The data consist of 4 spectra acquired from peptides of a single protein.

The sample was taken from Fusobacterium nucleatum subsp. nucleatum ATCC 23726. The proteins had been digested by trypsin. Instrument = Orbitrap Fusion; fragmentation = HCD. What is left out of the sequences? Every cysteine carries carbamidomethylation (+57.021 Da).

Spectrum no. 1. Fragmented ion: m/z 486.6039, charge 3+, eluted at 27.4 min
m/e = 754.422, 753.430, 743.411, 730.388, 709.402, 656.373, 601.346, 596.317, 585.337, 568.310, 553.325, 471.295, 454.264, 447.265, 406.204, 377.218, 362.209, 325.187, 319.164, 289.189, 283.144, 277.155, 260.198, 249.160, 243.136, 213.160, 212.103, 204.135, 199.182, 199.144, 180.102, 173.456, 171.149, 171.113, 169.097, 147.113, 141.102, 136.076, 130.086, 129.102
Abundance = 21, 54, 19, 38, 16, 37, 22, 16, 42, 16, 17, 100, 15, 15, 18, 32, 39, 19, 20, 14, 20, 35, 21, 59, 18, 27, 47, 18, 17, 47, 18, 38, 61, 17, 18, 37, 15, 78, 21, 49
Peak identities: y4+ 471.295; immonium Y 136.076; a2+ 171.149; int(YL-CO) 249.160; y7+ 753.430; y1-H2O+ 129.102; b2+ 199.144; int(NP) 212.103; y5+ 585.337; b3+ 362.209; y1+ 147.113; y6+ 656.373; int(YL) 277.155; y7++ 377.218; y2+ 260.198; y1-NH3+ 130.086; int(PAN) 283.144; int(PNL) 325.187; int(LE) 243.136; int(PA) 169.097; y5-NH3+ 568.310; y4-NH3+ 454.264; int(PA-CO) 141.102
Ranked matches:
  VVYLETPANPNLK - firm, 99%

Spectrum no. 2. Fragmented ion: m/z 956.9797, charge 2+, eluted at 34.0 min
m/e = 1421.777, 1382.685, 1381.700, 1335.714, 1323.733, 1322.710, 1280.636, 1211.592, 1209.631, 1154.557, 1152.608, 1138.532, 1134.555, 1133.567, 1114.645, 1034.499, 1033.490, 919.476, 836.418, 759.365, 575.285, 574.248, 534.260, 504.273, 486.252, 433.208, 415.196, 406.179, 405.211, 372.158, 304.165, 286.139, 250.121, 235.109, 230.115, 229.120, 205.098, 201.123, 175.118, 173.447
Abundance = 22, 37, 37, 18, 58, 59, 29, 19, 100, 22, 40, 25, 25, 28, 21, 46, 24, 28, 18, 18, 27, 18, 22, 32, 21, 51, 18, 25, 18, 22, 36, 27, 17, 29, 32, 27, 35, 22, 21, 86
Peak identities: b4+ 433.208; y9+ 1034.499; y12+ 1381.700; b3+ 304.165; b2+ 205.098; y4+ 504.273; y11+ 1280.636; y8+ 919.476; y10+ 1133.567; int(GVE) 286.139; y4-H2O+ 486.252; b4-H2O+ 415.196; a4+ 405.211
Ranked matches:
  FGVEVTFVDTSNLEEVK - firm, 99%
Looks chimeric with: DM(ox)TGAVLGPQEAYYIIR (2+, m/z 956.98): y1+ 175.118; y9+ 1152.608; y10+ 1209.631; y11+ 1322.710; y12+ 1421.777

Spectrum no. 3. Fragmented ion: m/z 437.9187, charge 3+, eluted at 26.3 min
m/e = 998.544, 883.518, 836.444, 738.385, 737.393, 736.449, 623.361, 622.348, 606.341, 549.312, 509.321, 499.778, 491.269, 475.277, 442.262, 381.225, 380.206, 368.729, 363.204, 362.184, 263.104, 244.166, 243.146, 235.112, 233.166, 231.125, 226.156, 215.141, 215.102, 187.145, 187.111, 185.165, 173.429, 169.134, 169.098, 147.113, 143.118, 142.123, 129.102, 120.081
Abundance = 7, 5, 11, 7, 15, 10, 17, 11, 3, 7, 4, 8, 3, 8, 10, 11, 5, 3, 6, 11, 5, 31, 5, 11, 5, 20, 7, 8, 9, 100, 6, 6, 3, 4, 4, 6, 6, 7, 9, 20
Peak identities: a2+ 187.145; y2+ 244.166; immonium F 120.081; y5+ 623.361; y3+ 381.225; y7++ 442.262; y6+ 736.449; int(VD) 215.102; y1-H2O+ 129.102; b2+ 215.141; y8++ 499.778; y8+ 998.544; y9++ 549.312; y2-H2O+ 226.156; y1+ 147.113; int(NK) 243.146; int(DF) 263.104; y7+ 883.518; int(NKH) 380.206; y4+ 509.321; y6++ 368.729; y5-NH3+ 606.341
Ranked matches:
  TIVDFLNKHPK - firm, 99%

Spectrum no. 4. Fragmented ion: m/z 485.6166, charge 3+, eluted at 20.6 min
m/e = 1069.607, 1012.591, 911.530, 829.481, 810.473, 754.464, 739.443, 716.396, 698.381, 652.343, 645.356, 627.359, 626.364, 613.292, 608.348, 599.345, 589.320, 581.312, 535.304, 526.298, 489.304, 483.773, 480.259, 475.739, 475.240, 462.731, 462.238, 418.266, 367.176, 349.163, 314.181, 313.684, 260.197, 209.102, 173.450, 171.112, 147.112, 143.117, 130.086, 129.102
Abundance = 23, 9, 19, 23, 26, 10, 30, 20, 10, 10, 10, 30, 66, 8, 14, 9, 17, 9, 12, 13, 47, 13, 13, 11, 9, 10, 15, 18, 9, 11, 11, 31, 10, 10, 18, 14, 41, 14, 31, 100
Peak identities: y1-H2O+ 129.102; y6+ 626.364; y5+ 489.304; y1+ 147.112; y6++ 313.684; y1-NH3+ 130.086; y7+ 739.443; b9+ 829.481; y11+ 1069.607; b8+ 716.396; y9+ 911.530; y4+ 418.266; b13-H2O++ 589.320; y6-H2O+ 608.348; int(GL-CO) 143.117; int(GL) 171.112; b10++ 483.773; b6-H2O+ 526.298; y11++ 535.304; b7-H2O++ 314.181; int(HA) 209.102; y2+ 260.197; b8-H2O+ 698.381; b7+ 645.356; y10+ 1012.591
Ranked matches:
  KSGLGTTAIHAGTLK - firm, 99%

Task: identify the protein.
L-methionine gamma-lyase (FN1419, Q8RDT4).

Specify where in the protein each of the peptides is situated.
KSGLGTTAIHAGTLK (5-19), FGVEVTFVDTSNLEEVK (125-141), VVYLETPANPNLK (150-162), TIVDFLNKHPK (273-283).

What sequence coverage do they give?
Coverage 14% (56/395 residues).